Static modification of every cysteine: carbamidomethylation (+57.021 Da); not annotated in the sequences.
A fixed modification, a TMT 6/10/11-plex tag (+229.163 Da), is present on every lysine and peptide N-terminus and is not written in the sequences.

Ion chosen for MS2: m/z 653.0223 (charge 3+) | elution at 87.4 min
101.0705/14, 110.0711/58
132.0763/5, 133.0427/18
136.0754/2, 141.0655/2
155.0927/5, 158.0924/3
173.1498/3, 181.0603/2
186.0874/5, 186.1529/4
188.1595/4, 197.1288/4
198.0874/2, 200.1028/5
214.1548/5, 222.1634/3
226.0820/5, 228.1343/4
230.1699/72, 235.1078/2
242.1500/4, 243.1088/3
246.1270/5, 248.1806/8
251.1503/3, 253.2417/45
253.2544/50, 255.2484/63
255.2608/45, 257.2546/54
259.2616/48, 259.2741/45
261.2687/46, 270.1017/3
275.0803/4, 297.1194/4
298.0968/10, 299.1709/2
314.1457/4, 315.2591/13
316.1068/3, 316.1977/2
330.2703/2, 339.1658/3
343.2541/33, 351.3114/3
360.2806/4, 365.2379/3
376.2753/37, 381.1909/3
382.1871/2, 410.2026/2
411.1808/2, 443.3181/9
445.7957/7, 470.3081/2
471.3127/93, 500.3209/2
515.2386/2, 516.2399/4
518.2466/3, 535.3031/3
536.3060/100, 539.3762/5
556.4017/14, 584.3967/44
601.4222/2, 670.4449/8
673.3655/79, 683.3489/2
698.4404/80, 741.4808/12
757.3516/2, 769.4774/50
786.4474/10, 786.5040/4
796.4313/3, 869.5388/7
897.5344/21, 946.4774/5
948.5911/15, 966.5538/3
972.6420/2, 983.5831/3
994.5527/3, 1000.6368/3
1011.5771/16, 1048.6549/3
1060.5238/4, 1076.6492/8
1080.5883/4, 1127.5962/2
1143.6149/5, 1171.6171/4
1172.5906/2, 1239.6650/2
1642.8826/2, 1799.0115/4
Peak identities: y1 +K 376.2753 | y2 +C 536.3060 | y3 +H 673.3655 | y4 +I 786.4474 | y5 +C 946.4774 | y6 +N 1060.5238 | b1 +L 343.2541 | b2 +Q 471.3127 | b3 +I 584.3967 | b4 +N 698.4404 | b5 +A 769.4774 | b6 +Q 897.5344 | b7 +N 1011.5771 | b8 +C 1171.6171 | b7-NH3 994.5527 | a1 315.2591 | a2 443.3181 | a3 556.4017 | a4 670.4449 | a5 741.4808 | a6 869.5388 | a7 983.5831 | a8 1143.6149 | int NA-CO 158.0924 | int NA 186.0874 | int AQ 200.1028 | int QI-CO 214.1548 | int IN 228.1343 | int QI 242.1500 | int QN 243.1088 | int IH 251.1503 | int HC-CO 270.1017 | int NC 275.0803 | int HC 298.0968 | int INA 299.1709 | int NAQ 314.1457 | int CIH 411.1808 | immonium Q 101.0705 | immonium H 110.0711 | immonium C(cam) 133.0427 | whole tag 230.1699
Candidates, best first:
#1 LQINAQNCIHCK, 99%
Molecular formula: C77[13C]8H143N23[15N]2O23S2
Calculated mass: 1956.0439 Da
Cleavages seen: 11 of 11
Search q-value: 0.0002

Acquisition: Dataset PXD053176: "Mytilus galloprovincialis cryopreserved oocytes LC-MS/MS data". The origin of the sample is Mytilus galloprovincialis. Recorded for this sample: material: oocytes; multiplexed conditions: seawater control, DMSO 1.5 M, ethylene glycol 1.5 M, each cryoprotectant with flash freezing or monitored slow freezing; fraction: 7. Digestion of the proteins employed trypsin. Data acquired on LTQ Orbitrap Elite.